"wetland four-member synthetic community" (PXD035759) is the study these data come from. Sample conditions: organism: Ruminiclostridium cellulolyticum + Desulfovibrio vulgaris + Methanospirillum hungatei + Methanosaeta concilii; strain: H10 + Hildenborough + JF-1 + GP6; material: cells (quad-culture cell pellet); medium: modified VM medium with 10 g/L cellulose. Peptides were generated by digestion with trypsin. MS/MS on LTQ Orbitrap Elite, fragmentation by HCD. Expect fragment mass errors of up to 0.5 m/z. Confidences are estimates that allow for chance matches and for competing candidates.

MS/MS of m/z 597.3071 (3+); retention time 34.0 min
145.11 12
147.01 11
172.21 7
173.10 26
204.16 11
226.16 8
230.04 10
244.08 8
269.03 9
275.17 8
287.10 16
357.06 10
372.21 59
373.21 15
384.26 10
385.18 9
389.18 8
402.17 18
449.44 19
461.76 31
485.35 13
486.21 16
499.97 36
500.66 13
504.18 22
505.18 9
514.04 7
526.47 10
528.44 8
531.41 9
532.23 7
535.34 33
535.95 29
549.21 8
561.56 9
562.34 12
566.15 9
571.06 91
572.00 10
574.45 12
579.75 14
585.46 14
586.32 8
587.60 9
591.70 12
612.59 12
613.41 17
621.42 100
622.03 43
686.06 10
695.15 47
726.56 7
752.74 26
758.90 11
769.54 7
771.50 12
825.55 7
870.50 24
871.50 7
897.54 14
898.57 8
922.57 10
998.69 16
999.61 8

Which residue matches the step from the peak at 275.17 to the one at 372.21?
The difference is 97.04, which corresponds to proline (P), residue mass 97.05.

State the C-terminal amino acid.
Residue: lysine (K).

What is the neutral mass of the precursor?
1788.899 Da, which is the difference m/z − 1.00728 multiplied by 3.

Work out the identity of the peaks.
621.42 (y_13^2) | 571.06 (y_12^2) | 372.21 (y_4) | 695.15 (y_14^2) | 499.97 (y_10^2) | 535.34 (y_11^2) | 752.74 (y_15^2) | 173.10 (b_2) | 449.44 (y_9^2) | 402.17 (b_4) | 613.41 (y_6) | 998.69 (y_10) | 287.10 (b_3) | 373.21 (y_4+i) | 897.54 (y_9) | 485.35 (y_5) | 145.11 (a_2) | 147.01 (y_1) | 204.16 (y_2) | 526.47 (y_11-H2O^2) | 549.21 (b_5) | 898.57 (y_9+i) | 999.61 (y_10+i) | 275.17 (y_3) | 726.56 (y_7)

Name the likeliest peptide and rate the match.
DGNDFTAATGNLKIPAGK (0.99)

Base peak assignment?
Assignment for m/z 621.42: y_13^2, i.e. the last 13 residues (TAATGNLKIPAGK), charge 2+.

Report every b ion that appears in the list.
b2, b3, b4 and b5.